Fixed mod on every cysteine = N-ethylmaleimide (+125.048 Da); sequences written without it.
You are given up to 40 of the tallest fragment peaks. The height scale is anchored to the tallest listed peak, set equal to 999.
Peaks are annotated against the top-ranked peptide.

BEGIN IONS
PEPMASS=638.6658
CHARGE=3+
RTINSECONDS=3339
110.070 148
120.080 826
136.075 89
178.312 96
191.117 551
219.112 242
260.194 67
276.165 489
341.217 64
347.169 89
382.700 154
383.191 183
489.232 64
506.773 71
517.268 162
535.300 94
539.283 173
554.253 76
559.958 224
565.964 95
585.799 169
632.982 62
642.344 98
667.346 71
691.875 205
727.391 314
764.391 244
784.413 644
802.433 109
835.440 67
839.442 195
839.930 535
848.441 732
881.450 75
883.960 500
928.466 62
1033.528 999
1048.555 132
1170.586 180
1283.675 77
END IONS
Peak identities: Imm-H (110.070) | Imm-F (120.080) | Imm-Y (136.075) | a_2 (191.117) | b_2 (219.112) | y_2 (276.165) | b_3 (347.169) | y_6++ (382.700) | int. PLYD (489.232) | y_9++ (517.268) | y_4 (554.253) | y_15+++ (565.964) | y_10++ (585.799) | precursor-NH3+++ (632.982) | y_11++ (642.344) | y_5 (667.346) | y_12++ (691.875) | y_13++ (727.391) | y_6 (764.391) | y_14++ (784.413) | y_7 (835.440) | y_15-H2O++ (839.442) | y_15-NH3++ (839.930) | y_15++ (848.441) | b_8 (881.450) | y_16++ (883.960) | y_9 (1033.528) | y_10 (1170.586) | y_11 (1283.675)
Assignment: FAQNAVLHPTAPLYDTR
Assignment confidence: 99%
Calculated monoisotopic mass: 1912.9795 Da | Matched intensity: 86% | Cleavages seen: 13 of 16 | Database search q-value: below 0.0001 | Cleavage: one end was not made by the enzyme | Order not shown by the fragments: P9-T10, Y14-D15, T16-R17

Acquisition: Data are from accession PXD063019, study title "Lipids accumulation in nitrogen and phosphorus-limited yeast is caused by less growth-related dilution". The study covers Yarrowia lipolytica and Rhodotorula toruloides. Sample conditions: strain: IFO0880; material: cells; method: label-free data-dependent acquisition, Orbitrap Fusion Lumos. The proteins had been digested by trypsin. Fragmentation mode: HCD.